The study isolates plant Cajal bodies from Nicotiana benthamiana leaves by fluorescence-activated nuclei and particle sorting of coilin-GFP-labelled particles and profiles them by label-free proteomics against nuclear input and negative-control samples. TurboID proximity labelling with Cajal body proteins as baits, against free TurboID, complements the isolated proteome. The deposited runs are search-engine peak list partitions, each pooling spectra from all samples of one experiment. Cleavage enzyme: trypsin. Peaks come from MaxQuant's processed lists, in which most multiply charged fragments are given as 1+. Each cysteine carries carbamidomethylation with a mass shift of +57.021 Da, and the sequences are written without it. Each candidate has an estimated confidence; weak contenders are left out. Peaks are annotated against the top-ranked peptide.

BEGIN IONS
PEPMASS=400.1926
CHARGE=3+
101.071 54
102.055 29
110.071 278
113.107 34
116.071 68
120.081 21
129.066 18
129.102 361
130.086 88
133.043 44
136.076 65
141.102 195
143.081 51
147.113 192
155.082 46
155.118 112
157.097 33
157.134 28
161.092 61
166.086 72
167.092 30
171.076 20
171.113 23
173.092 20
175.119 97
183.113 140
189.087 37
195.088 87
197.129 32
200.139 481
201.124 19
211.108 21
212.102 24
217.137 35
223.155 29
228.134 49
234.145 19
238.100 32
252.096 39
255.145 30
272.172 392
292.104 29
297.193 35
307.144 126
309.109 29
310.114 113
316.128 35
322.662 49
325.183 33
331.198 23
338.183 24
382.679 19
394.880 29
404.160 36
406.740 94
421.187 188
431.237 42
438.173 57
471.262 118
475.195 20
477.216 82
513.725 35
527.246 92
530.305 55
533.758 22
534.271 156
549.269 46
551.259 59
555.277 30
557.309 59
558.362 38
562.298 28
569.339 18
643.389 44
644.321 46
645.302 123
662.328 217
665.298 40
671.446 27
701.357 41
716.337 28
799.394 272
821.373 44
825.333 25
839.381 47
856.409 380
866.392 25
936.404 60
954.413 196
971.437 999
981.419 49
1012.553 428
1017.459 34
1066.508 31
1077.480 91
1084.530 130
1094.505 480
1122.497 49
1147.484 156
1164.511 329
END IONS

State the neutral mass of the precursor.
Take the m/z, subtract 1.00728, multiply what remains by 3, and you get 1197.556 Da.

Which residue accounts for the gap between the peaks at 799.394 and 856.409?
Gap: 57.015 | Match: glycine (G) | Residue mass: 57.021

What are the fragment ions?
971.437 → y8
200.139 → a2
856.409 → y7
129.102 → y1-H2O
110.071 → imm. H
799.394 → y6
662.328 → y5
954.413 → y8-NH3
147.113 → y1
421.187 → y3
534.271 → y4
1084.530 → y9
307.144 → y2
645.302 → y5-NH3
310.114 → int(DGH)
130.086 → y1-NH3
195.088 → int(GH)
477.216 → y8-H2O²⁺
438.173 → int(DGHQ)
101.071 → imm. Q
228.134 → b2
839.381 → y7-NH3
133.043 → imm. C(cam)
665.298 → b6
404.160 → y3-NH3
1066.508 → y9-H2O
167.092 → int(GH-CO)
533.758 → y9-H2O²⁺
211.108 → b2-NH3

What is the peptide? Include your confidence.
#1 NIDGHQLNCK (0.99)

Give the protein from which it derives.
UBP1-associated protein 2C-like (LOC104212589, A0A1U7UVX8, Nicotiana sylvestris), residues 231 to 240 (other genes whose proteins hold it: 1).